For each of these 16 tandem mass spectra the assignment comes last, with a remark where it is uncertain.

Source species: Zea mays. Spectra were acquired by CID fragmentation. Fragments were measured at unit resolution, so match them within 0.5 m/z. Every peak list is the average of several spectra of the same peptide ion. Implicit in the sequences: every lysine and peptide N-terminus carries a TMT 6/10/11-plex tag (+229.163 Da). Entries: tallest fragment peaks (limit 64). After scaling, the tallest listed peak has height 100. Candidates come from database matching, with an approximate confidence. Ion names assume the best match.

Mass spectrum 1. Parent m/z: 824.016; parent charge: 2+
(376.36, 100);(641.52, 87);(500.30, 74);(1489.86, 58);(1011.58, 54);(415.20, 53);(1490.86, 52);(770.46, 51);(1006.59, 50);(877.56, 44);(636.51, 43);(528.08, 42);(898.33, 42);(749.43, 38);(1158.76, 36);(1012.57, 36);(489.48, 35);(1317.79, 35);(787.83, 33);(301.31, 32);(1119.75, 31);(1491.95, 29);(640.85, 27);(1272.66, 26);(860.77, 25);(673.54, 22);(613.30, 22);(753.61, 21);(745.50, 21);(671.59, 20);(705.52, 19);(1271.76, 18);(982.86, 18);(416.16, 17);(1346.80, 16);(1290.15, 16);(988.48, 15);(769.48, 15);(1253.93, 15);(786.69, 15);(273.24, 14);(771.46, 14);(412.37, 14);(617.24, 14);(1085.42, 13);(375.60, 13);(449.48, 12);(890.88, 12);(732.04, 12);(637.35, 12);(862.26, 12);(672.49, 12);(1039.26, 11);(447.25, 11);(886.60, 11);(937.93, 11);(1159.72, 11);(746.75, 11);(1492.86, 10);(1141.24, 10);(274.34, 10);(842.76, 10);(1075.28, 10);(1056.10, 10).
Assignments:
| m/z | ion |
|---|---|
| 376.36 | y1 +K |
| 489.48 | y2 +L |
| 636.51 | y3 +F |
| 749.43 | y4 +L |
| 877.56 | y5 +Q |
| 1006.59 | y6 +E |
| 1119.75 | y7 +L |
| 1346.80 | y9 +NI |
| 301.31 | b1 +A |
| 415.20 | b2 +N |
| 641.52 | b4 +IL |
| 770.46 | b5 +E |
| 898.33 | b6 +Q |
| 1011.58 | b7 +L |
| 1158.76 | b8 +F |
| 1271.76 | b9 +L |
| 273.24 | a1 |
| 500.30 | a3 |
| 613.30 | a4 |
| 416.16 | b2 isotope |
| 637.35 | y3 isotope |
| 771.46 | b5 isotope |
| 1012.57 | b7 isotope |
| 1159.72 | b8 isotope |
Peptide call: ANILEQLFLK
Estimated probability: 99%
Not ruled out: none

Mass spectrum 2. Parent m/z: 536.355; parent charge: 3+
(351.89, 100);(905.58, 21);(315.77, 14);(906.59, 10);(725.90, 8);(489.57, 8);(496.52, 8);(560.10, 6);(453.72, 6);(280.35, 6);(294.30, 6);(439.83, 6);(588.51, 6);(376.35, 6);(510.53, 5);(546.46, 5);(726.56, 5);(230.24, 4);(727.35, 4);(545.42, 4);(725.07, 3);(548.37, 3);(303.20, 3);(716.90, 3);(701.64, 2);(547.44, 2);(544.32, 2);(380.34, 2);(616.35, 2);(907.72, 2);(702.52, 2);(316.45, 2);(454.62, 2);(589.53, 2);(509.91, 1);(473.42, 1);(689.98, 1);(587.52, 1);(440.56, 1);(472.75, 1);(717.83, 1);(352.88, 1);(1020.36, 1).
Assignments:
| m/z | ion |
|---|---|
| 376.35 | y1 +K |
| 489.57 | y2 +I |
| 588.51 | y3 +V |
| 701.64 | y4 +I |
| 905.58 | y6 +GF |
| 587.52 | b1 +K |
| 294.30 | b1^2+ |
| 380.34 | b3^2+ +N(deam)G |
| 510.53 | b5^2+ +FI |
| 560.10 | b6^2+ +V |
| 589.53 | y3 isotope |
Peptide call: KN(deam)GFIVIK
Estimated probability: 99%
Not ruled out: none

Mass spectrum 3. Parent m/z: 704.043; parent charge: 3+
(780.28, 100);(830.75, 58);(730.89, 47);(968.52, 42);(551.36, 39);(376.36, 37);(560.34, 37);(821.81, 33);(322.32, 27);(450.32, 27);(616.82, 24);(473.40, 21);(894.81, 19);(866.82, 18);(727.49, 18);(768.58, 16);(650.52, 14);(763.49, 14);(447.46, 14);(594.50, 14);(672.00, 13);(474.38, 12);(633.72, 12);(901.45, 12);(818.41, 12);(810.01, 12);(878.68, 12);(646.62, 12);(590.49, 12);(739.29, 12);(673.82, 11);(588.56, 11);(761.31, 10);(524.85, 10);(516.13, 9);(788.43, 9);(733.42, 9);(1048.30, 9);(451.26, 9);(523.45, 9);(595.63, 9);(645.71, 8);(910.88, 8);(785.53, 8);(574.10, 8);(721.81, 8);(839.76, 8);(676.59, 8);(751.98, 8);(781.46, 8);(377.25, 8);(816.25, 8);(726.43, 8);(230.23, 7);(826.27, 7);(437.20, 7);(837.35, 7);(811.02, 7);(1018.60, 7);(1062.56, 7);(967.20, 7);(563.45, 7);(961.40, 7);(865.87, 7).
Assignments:
| m/z | ion |
|---|---|
| 322.32 | y2 +FR |
| 450.32 | y3 +Q |
| 551.36 | y4 +T |
| 650.52 | y5 +V |
| 763.49 | y6 +L |
| 878.68 | y7 +D |
| 1062.56 | y9 +AL |
| 788.43 | b6 |
| 901.45 | b7 +L |
| 524.85 | b8^2+ +F |
| 560.34 | b9^2+ +A |
| 616.82 | b10^2+ +L |
| 730.89 | b12^2+ +DL |
| 780.28 | b13^2+ +V |
| 830.75 | b14^2+ +T |
| 968.52 | b16^2+ +QF |
| 451.26 | y3 isotope |
Peptide call: SGGDQNLFALDLVTQFR
Estimated probability: 90%
Not ruled out: none

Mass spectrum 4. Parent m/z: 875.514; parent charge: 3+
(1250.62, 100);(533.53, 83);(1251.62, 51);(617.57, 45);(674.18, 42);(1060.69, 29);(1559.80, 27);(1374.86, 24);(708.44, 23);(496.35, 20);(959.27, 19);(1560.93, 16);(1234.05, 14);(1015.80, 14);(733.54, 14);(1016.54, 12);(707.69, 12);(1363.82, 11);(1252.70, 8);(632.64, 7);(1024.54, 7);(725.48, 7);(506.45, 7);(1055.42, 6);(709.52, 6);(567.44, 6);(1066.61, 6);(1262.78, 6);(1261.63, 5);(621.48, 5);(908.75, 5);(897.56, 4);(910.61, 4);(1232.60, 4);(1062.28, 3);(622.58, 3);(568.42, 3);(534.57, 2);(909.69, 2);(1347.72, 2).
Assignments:
| m/z | ion |
|---|---|
| 733.54 | y4 |
| 1024.54 | y6 +QY |
| 1250.62 | y8 +PE |
| 1363.82 | y9 +I |
| 1559.80 | y11 +PV |
| 959.27 | y12^2+ +K |
| 1015.80 | y13^2+ +I |
| 496.35 | b2 +EH |
| 708.44 | b4 +VI |
| 533.53 | b5^2+ +K |
| 1374.86 | b8 +PVI |
| 1060.69 | b14^2+ |
| 707.69 | b14^3+ |
| 1232.60 | y8-H2O |
| 567.44 | a3 |
| 709.52 | b4 isotope |
| 1251.62 | y8 isotope |
| 1560.93 | y11 isotope |
Peptide call: EHVIKPVIPEQYLDEK
Estimated probability: 99%
Not ruled out: none

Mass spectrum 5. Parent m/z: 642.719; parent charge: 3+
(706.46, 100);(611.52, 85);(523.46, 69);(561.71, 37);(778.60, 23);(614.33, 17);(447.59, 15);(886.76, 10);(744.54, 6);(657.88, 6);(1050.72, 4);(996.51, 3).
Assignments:
| m/z | ion |
|---|---|
| 1050.72 | b6 |
| 706.46 | y4 or a2 |
Peptide call: KFSAASVAWSGK
Estimated probability: 60%
Not ruled out: none

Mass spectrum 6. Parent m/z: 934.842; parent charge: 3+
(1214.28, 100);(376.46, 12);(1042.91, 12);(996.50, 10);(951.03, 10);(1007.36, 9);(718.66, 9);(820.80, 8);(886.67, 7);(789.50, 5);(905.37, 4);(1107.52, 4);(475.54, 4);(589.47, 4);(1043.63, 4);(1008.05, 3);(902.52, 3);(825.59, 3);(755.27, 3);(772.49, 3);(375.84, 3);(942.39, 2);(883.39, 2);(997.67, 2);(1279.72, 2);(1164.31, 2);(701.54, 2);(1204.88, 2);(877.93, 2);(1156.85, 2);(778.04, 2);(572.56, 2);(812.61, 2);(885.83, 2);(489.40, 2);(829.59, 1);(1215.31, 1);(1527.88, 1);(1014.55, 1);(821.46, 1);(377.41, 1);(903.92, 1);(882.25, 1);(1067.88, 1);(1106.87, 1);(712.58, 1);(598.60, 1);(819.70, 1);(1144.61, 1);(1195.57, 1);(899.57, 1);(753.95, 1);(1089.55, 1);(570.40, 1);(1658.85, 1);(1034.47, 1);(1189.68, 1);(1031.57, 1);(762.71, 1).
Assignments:
| m/z | ion |
|---|---|
| 376.46 | y1 +K |
| 475.54 | y2 +V |
| 589.47 | y3 +N |
| 718.66 | y4 +E |
| 789.50 | y5 +A |
| 902.52 | y6 +L |
| 825.59 | b6 |
| 996.50 | b8 +GN |
| 1279.72 | b11 +PGE |
| 1527.88 | b13 +FT |
| 886.67 | b15^2+ +ML |
| 951.03 | b16^2+ +E |
| 1007.36 | b17^2+ +L |
| 1042.91 | b18^2+ +A |
| 1107.52 | b19^2+ +E |
| 1214.28 | b21^2+ +NV |
| 701.54 | y4-NH3 |
| 772.49 | y5-NH3 |
| 820.80 | b14-H2O^2+ |
| 377.41 | y1 isotope |
| 997.67 | b8 isotope |
Peptide call: TGPINLGNPGEFTMLELAENVK
Estimated probability: 99%
Not ruled out: none

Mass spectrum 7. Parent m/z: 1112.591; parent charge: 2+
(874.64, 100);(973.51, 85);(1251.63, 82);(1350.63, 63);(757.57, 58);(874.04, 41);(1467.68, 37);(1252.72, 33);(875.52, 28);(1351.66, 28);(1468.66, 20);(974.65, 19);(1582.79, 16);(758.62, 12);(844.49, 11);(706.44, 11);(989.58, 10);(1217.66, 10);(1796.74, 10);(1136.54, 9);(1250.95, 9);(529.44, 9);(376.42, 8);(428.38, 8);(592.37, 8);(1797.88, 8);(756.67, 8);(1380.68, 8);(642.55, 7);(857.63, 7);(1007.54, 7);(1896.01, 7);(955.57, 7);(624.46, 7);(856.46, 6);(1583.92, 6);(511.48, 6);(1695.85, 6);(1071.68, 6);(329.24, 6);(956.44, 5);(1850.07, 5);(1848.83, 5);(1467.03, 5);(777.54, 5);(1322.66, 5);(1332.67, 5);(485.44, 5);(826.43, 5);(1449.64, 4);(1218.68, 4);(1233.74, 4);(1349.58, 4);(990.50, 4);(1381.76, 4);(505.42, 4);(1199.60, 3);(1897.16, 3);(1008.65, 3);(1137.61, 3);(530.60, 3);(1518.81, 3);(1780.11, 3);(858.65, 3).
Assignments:
| m/z | ion |
|---|---|
| 376.42 | y1 +K |
| 505.42 | y2 +E |
| 592.37 | y3 +S |
| 706.44 | y4 +N |
| 777.54 | y5 +A |
| 874.64 | y6 +P |
| 973.51 | y7 +V |
| 1217.66 | y9 +ED |
| 1380.68 | y10 +Y |
| 1467.68 | y11 +S |
| 1582.79 | y12 +D |
| 1695.85 | y13 +I |
| 1796.74 | y14 +T |
| 1896.01 | y15 +V |
| 329.24 | b1 +V |
| 428.38 | b2 +V |
| 529.44 | b3 +T |
| 642.55 | b4 +I |
| 757.57 | b5 +D |
| 844.49 | b6 +S |
| 1007.54 | b7 +Y |
| 1136.54 | b8 +E |
| 1251.63 | b9 +D |
| 1350.63 | b10 +V |
| 1518.81 | b12 +PA |
| 1848.83 | b15 +NSE |
| 856.46 | y6-H2O |
| 955.57 | y7-H2O |
| 1071.68 | y8-NH3 |
| 1199.60 | y9-H2O |
| 1449.64 | y11-H2O |
| 511.48 | b3-H2O |
| 624.46 | b4-H2O |
| 826.43 | b6-H2O |
| 989.58 | b7-H2O |
| 1233.74 | b9-H2O |
| 1332.67 | b10-H2O |
| 1322.66 | a10 |
| 530.60 | b3 isotope |
| 758.62 | b5 isotope |
| 875.52 | y6 isotope |
| 956.44 | y7-H2O isotope |
| 974.65 | y7 isotope |
| 990.50 | b7-H2O isotope |
| 1008.65 | b7 isotope |
| 1137.61 | b8 isotope |
| 1218.68 | y9 isotope |
| 1252.72 | b9 isotope |
| 1351.66 | b10 isotope |
| 1381.76 | y10 isotope |
| 1468.66 | y11 isotope |
| 1583.92 | y12 isotope |
| 1797.88 | y14 isotope |
| 1897.16 | y15 isotope |
Peptide call: VVTIDSYEDVPANSEK
Estimated probability: 99%
Not ruled out: none

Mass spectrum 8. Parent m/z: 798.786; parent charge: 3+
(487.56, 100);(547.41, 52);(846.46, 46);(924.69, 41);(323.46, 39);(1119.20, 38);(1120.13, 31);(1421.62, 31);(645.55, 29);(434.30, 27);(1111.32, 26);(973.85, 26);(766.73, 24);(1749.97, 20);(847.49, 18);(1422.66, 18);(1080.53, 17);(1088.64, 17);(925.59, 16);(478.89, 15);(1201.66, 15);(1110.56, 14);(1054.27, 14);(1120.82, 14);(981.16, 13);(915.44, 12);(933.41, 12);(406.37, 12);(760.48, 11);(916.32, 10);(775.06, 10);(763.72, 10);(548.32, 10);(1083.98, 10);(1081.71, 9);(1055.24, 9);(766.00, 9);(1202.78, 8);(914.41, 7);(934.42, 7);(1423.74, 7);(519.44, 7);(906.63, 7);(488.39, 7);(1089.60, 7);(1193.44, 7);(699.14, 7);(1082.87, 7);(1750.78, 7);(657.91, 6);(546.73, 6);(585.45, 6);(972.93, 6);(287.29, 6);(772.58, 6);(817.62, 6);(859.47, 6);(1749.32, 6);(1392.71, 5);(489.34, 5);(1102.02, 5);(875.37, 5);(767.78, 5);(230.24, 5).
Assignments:
| m/z | ion |
|---|---|
| 645.55 | y3 +KIR |
| 323.46 | y3^2+ |
| 760.48 | y4 +D |
| 859.47 | y5 +V |
| 487.56 | y6^2+ +N |
| 1088.64 | y7 +D |
| 1201.66 | y8 +L |
| 657.91 | y9^2+ +L |
| 775.06 | y11^2+ +SF |
| 924.69 | y14^2+ +PSD |
| 981.16 | y15^2+ +L |
| 287.29 | b1 +G |
| 434.30 | b2 +F |
| 547.41 | b3 +L |
| 846.46 | b6 +PSD |
| 933.41 | b7 +S |
| 1080.53 | b8 +F |
| 1421.62 | b11 +LLD |
| 1749.97 | b14 +NVD |
| 1054.27 | b15^2+ +K |
| 1110.56 | b16^2+ +I |
| 766.00 | y11-H2O^2+ |
| 406.37 | a2 |
| 519.44 | a3 |
| 915.44 | b7-H2O or y14-H2O^2+ |
| 548.32 | b3 isotope |
| 847.49 | b6 isotope |
| 934.42 | b7 isotope |
| 1081.71 | b8 isotope |
| 1089.60 | y7 isotope |
| 1202.78 | y8 isotope |
| 1422.66 | b11 isotope |
| 1750.78 | b14 isotope |
Peptide call: GFLPSDSFLLDNVDKIR
Estimated probability: 99%
Not ruled out: none

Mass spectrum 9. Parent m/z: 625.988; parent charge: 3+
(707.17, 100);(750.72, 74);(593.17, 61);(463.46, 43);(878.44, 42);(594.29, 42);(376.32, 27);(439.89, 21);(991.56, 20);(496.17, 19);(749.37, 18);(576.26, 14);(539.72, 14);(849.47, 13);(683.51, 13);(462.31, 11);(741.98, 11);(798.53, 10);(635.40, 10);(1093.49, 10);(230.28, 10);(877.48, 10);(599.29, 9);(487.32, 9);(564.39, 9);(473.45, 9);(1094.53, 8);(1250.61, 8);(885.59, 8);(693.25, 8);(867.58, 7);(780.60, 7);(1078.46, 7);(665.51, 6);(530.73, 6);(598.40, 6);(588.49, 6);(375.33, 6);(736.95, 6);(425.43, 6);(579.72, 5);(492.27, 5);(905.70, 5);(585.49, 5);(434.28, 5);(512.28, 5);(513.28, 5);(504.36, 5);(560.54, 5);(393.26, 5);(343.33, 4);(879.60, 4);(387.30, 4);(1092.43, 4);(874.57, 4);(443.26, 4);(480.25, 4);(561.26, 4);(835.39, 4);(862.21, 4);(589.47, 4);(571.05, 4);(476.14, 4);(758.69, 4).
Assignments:
| m/z | ion |
|---|---|
| 376.32 | y1 +K |
| 463.46 | y2 +S |
| 683.51 | y4 +GY |
| 798.53 | y5 +D |
| 885.59 | y6 +S |
| 443.26 | y6^2+ |
| 393.26 | b1 +Y |
| 635.40 | b5 |
| 749.37 | b6 +N |
| 878.44 | b7 +E |
| 439.89 | b7^2+ |
| 991.56 | b8 +L |
| 496.17 | b8^2+ |
| 1078.46 | b9 +S |
| 539.72 | b9^2+ |
| 1250.61 | b11 +DG |
| 707.17 | b12^2+ +Y |
| 750.72 | b13^2+ +S |
| 665.51 | y4-H2O |
| 867.58 | y6-H2O |
| 487.32 | b8-H2O^2+ |
| 588.49 | b10-H2O^2+ |
| 741.98 | b13-H2O^2+ |
| 564.39 | b4 or y8^2+ |
| 879.60 | b7 isotope |
Peptide call: YGGGANELSDGYSK
Estimated probability: 99%
Not ruled out: none

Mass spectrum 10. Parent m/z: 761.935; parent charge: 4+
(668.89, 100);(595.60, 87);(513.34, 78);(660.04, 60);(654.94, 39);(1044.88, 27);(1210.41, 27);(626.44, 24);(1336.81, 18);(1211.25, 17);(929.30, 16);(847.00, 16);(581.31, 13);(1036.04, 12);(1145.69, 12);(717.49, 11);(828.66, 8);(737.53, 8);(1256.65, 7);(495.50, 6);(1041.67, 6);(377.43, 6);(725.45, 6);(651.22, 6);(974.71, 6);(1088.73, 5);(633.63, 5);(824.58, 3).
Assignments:
| m/z | ion |
|---|---|
| 513.34 | y2 +HK |
| 626.44 | y3 +I |
| 1256.65 | y9 |
| 1036.04 | y16^2+ |
| 974.71 | b7 |
| 1088.73 | b8 +N |
| 595.60 | b9^2+ +T |
| 1336.81 | b10 +F |
| 668.89 | b10^2+ |
| 717.49 | b11^2+ +P |
| 1145.69 | b19^2+ |
| 1210.41 | b20^2+ +E |
| 737.53 | y4-H2O |
| 828.66 | y20-H2O^3+ |
| 660.04 | b10-H2O^2+ |
| 1044.88 | b17-H2O^2+ |
Peptide call: RASGLIFNTFPLIETDTLAEIHK
Estimated probability: 90%
Not ruled out: none

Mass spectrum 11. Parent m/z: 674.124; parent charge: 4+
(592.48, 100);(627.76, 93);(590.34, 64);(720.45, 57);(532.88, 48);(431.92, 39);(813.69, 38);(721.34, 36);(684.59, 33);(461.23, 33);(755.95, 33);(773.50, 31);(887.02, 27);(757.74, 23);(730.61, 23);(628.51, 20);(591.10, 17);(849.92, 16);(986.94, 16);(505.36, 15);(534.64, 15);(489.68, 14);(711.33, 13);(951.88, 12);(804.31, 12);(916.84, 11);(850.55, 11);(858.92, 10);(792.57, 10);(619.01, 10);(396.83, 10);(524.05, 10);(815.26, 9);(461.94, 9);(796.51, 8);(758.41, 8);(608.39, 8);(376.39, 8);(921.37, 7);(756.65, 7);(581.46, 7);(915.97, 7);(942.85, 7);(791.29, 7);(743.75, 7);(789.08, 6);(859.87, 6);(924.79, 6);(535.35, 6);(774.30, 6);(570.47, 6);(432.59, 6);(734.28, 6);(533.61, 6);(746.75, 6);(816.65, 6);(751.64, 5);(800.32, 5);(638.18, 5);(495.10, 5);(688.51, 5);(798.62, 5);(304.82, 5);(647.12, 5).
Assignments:
| m/z | ion |
|---|---|
| 376.39 | y1 +K |
| 505.36 | y2 +E |
| 431.92 | y3^2+ +K |
| 532.88 | y5^2+ +SD |
| 720.45 | y8^2+ +LFD |
| 755.95 | y9^2+ +A |
| 813.69 | y10^2+ +D |
| 887.02 | y11^2+ +F |
| 951.88 | y12^2+ +E |
| 986.94 | y13^2+ +A |
| 608.39 | b3 +HQL |
| 304.82 | b3^2+ |
| 792.57 | b5 +LA |
| 396.83 | b5^2+ |
| 461.23 | b6^2+ +E |
| 592.48 | b8^2+ +FD |
| 627.76 | b9^2+ +A |
| 684.59 | b10^2+ +L |
| 757.74 | b11^2+ +F |
| 815.26 | b12^2+ +D |
| 858.92 | b13^2+ +S |
| 916.84 | b14^2+ +D |
| 730.61 | b15^3+ +K |
| 773.50 | b16^3+ +E |
| 619.01 | b9-H2O^2+ |
| 849.92 | b13-H2O^2+ |
| 590.34 | y6^2+ or b3-H2O |
Peptide call: HQLLAEFDALFDSDKEK
Estimated probability: 99%
Not ruled out: none

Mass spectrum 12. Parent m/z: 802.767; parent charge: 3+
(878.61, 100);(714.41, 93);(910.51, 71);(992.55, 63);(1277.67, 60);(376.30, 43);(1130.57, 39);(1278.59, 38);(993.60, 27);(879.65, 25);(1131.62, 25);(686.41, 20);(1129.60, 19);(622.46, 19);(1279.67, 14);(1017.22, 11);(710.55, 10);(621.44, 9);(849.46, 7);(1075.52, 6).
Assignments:
| m/z | ion |
|---|---|
| 376.30 | y1 +K |
| 622.46 | y3 +FV |
| 992.55 | y7 |
| 1129.60 | y8 +H |
| 714.41 | b5 |
| 910.51 | b7 +PV |
| 1130.57 | b9 +YG |
| 1277.67 | b10 +F |
| 849.46 | b14^2+ |
| 686.41 | a5 |
| 993.60 | y7 isotope |
| 1131.62 | b9 isotope |
| 1278.59 | b10 isotope |
Peptide call: AEGNLPVYGFHDPASFVK
Estimated probability: 90%
Not ruled out: none

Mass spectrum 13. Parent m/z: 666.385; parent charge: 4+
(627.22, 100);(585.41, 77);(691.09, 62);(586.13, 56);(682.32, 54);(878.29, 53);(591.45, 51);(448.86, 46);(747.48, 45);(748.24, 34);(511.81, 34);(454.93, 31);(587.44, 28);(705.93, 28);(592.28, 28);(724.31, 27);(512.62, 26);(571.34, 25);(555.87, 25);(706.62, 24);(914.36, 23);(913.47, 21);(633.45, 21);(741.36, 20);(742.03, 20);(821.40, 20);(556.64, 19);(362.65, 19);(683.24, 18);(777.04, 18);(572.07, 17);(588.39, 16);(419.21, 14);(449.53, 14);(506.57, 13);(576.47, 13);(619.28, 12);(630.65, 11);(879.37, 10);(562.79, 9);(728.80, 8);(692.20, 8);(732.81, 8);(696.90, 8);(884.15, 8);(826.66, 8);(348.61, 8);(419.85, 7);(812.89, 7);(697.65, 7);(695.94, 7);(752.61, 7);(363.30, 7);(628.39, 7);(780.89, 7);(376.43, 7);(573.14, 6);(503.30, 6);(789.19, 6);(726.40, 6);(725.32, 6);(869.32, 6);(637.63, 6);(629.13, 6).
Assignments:
| m/z | ion |
|---|---|
| 376.43 | y1 +K |
| 448.86 | y3^2+ +YK |
| 555.87 | y5^2+ +VD |
| 591.45 | y6^2+ +A |
| 691.09 | y8^2+ +QA |
| 747.48 | y9^2+ +L |
| 821.40 | y10^2+ +F |
| 878.29 | y11^2+ +N |
| 913.47 | y12^2+ +A |
| 587.44 | b3 +ELD |
| 724.31 | b4 +H |
| 362.65 | b4^2+ |
| 419.21 | b5^2+ +L |
| 454.93 | b6^2+ +A |
| 511.81 | b7^2+ +N |
| 585.41 | b8^2+ +F |
| 705.93 | b10^2+ +LQ |
| 741.36 | b11^2+ +A |
| 777.04 | b12^2+ +A |
| 826.66 | b13^2+ +V |
| 884.15 | b14^2+ +D |
| 576.47 | b8-H2O^2+ |
| 725.32 | b4 isotope |
Peptide call: ELDHLANFLQAAVDYKK
Estimated probability: 99%
Not ruled out: none

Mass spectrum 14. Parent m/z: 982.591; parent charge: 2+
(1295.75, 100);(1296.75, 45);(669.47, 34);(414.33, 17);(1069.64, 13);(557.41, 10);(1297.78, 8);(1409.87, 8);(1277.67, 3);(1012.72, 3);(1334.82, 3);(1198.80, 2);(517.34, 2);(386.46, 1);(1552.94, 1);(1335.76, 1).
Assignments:
| m/z | ion |
|---|---|
| 517.34 | y4 |
| 1012.72 | y9 |
| 1069.64 | y10 +G |
| 1198.80 | y11 +E |
| 1295.75 | y12 +P |
| 414.33 | b2 +LA |
| 669.47 | b5 +AAL |
| 1334.82 | b12 |
| 1277.67 | y12-H2O |
| 386.46 | a2 |
| 1296.75 | y12 isotope |
| 1335.76 | b12 isotope |
Peptide call: LAAALPEGGVLLLENVR
Estimated probability: 90%
Not ruled out: none

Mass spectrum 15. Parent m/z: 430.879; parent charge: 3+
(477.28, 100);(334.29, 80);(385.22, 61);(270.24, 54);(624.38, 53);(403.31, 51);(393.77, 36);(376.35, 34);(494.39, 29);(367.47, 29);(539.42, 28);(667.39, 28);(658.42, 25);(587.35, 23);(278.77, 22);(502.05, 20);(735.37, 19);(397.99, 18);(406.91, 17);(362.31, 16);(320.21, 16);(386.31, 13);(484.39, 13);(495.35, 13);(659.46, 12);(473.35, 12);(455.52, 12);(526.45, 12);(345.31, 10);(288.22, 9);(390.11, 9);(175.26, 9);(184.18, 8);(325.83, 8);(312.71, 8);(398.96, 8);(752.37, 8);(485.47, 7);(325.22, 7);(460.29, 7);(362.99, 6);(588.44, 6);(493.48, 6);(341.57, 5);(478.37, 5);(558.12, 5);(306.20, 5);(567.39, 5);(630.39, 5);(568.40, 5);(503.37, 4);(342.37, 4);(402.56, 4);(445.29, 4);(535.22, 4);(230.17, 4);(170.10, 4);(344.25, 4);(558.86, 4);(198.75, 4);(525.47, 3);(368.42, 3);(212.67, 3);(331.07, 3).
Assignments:
| m/z | ion |
|---|---|
| 175.26 | y1 +R |
| 306.20 | y2 +M |
| 477.28 | y4 +GN |
| 624.38 | y5 +F |
| 312.71 | y5^2+ |
| 752.37 | y6 +Q |
| 184.18 | b1^2+ +H |
| 212.67 | b2^2+ +G |
| 539.42 | b3 +D |
| 270.24 | b3^2+ |
| 667.39 | b4 +Q |
| 334.29 | b4^2+ |
| 493.48 | b7^2+ +FGN |
| 558.86 | b8^2+ +M |
| 288.22 | y2-H2O |
| 460.29 | y4-NH3 |
| 735.37 | y6-NH3 |
| 484.39 | b7-H2O^2+ |
| 478.37 | y4 isotope |
Peptide call: HGDQFGNMR
Estimated probability: 99%
Not ruled out: none

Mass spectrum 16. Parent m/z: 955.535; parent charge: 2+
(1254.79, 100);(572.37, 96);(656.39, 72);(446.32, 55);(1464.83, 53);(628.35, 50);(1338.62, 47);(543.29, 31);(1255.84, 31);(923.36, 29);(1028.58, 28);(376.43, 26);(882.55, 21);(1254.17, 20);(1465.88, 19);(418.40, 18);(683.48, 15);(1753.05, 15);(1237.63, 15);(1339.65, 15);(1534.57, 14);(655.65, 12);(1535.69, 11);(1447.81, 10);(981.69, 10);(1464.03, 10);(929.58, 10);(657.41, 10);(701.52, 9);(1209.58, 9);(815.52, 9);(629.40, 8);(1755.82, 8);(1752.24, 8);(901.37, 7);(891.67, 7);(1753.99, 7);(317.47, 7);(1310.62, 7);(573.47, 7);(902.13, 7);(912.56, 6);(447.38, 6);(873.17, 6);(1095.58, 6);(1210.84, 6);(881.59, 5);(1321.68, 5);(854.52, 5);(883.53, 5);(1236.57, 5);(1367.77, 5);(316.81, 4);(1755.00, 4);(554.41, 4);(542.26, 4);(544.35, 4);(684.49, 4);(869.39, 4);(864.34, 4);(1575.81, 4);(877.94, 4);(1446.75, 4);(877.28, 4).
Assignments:
| m/z | ion |
|---|---|
| 376.43 | y1 +K |
| 572.37 | y3 +PV |
| 701.52 | y4 +E |
| 815.52 | y5 +N |
| 929.58 | y6 +N |
| 1028.58 | y7 +V |
| 1254.79 | y9 +PE |
| 1367.77 | y10 +I |
| 1464.83 | y11 +P |
| 446.32 | b2 +SE |
| 543.29 | b3 +P |
| 656.39 | b4 +I |
| 882.55 | b6 +PE |
| 981.69 | b7 +V |
| 1095.58 | b8 +N |
| 1209.58 | b9 +N |
| 1338.62 | b10 +E |
| 1534.57 | b12 +PV |
| 554.41 | y3-H2O |
| 683.48 | y4-H2O |
| 912.56 | y6-NH3 |
| 1236.57 | y9-H2O |
| 1237.63 | y9-NH3 |
| 1446.75 | y11-H2O |
| 1447.81 | y11-NH3 |
| 1575.81 | y12-H2O |
| 864.34 | b6-H2O |
| 1321.68 | b10-NH3 |
| 418.40 | a2 |
| 854.52 | a6 |
| 1310.62 | a10 |
| 447.38 | b2 isotope |
| 544.35 | b3 isotope |
| 573.47 | y3 isotope |
| 657.41 | b4 isotope |
| 883.53 | b6 isotope |
| 1255.84 | y9 isotope |
| 1339.65 | b10 isotope |
| 1465.88 | y11 isotope |
| 1535.69 | b12 isotope |
Peptide call: SEPIPEVNNEPVK
Estimated probability: 99%
Not ruled out: none